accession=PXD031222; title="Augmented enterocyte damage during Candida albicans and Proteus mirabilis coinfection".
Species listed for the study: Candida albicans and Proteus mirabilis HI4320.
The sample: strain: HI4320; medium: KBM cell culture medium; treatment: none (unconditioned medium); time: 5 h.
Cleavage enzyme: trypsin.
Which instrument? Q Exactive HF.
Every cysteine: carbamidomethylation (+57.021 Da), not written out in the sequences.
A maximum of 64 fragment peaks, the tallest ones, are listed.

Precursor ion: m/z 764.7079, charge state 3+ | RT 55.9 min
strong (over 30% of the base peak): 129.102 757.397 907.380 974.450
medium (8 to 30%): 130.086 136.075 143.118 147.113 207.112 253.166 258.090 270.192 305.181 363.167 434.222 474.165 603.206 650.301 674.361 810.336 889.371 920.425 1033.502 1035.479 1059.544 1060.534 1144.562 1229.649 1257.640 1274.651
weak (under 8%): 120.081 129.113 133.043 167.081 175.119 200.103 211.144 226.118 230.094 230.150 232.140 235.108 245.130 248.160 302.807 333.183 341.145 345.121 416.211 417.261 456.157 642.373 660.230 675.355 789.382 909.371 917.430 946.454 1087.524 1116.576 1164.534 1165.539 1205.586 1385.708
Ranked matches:
  IRFPQDCGIGIKPCSEEGTK | 0.99
Mods: only the fixed ones
Formula: C97H158N28O32S2
Calculated mass: 2291.1038 Da
Intensity explained: 76%
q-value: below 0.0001
Protein: Isocitrate dehydrogenase [NADP] (icd, B4EVG5)
Location: 189-208
Protein's organism: Proteus mirabilis
Residues whose order the peaks leave open: I1-R2, P4-Q5, S15-E16
Identified fragments: 129.10 (y1-H2O) | 907.38 (y8) | 757.40 (b6) | 974.45 (b8) | 1144.56 (b10) | 1229.65 (a11) | 253.17 (b2-NH3) | 305.18 (y3) | 147.11 (y1) | 1059.54 (a9) | 258.09 (internal PC) | 130.09 (y1-NH3) | 1035.48 (y9) | 1257.64 (b11) | 889.37 (y8-H2O) | 810.34 (y7) | 603.21 (internal PCSEE) | 270.19 (b2) | 474.17 (internal PCSE) | 650.30 (y6) | 434.22 (y4) | 417.26 (b3) | 1087.52 (b9) | 248.16 (y2) | 1205.59 (y11) | 946.45 (a8) | 416.21 (y4-H2O) | 341.15 (internal PQD) | 226.12 (internal PQ) | 345.12 (internal PCS) | 129.11 (R immonium) | 642.37 (b5) | 230.09 (internal PC-CO) | 230.15 (y2-H2O) | 917.43 (b7) | 133.04 (C(cam) immonium) | 660.23 (internal PCSEEG) | 245.13 (internal FP) | 120.08 (F immonium)
Probably mixed in: YAQMIMDNQVTGR (2+, m/z 763.86): 175.12 (y1) | 232.14 (y2) | 235.11 (b2) | 363.17 (b3) | 674.36 (y6) | 789.38 (y7) | 920.43 (y8) | 1033.50 (y9)